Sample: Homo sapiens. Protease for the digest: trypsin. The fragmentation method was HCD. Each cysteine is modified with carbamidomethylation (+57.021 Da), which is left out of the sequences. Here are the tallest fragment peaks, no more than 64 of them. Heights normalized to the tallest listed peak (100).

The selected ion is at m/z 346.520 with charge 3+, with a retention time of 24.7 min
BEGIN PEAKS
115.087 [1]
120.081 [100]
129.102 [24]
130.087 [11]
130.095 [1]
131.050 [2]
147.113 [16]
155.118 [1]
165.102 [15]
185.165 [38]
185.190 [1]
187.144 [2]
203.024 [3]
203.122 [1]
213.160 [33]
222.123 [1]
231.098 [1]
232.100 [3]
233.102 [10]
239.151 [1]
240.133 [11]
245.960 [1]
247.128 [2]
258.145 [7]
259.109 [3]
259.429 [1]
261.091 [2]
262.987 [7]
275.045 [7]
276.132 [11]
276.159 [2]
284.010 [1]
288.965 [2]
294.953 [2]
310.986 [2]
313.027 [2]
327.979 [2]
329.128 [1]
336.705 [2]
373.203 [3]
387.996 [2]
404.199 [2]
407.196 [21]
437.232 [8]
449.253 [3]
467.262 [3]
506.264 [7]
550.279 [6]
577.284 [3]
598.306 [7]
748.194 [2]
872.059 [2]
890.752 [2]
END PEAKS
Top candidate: FQQKVMEK
Confidence in the match: 0.99
PTMs: none | Formula: C46H76N12O13S | Share of listed intensity explained: 54% | Bonds covered: 6 of 7 | Source protein: Erlin-1 (ERLIN1, O75477) | Protein positions: 231-238 | Protein's organism: Homo sapiens | Order taken from the database: F1-Q2
Assigned peaks: 120.081: Imm-F | 129.102: y1-H2O | 407.196: y3 | 147.113: y1 | 276.132: b2 | 130.087: y1-NH3 | 437.232: y7-NH3++ | 258.145: y2-H2O | 506.264: y4 | 373.203: y6-NH3++ | 259.109: b2-NH3 | 276.159: y2 | 404.199: b3 | 261.091: int(ME)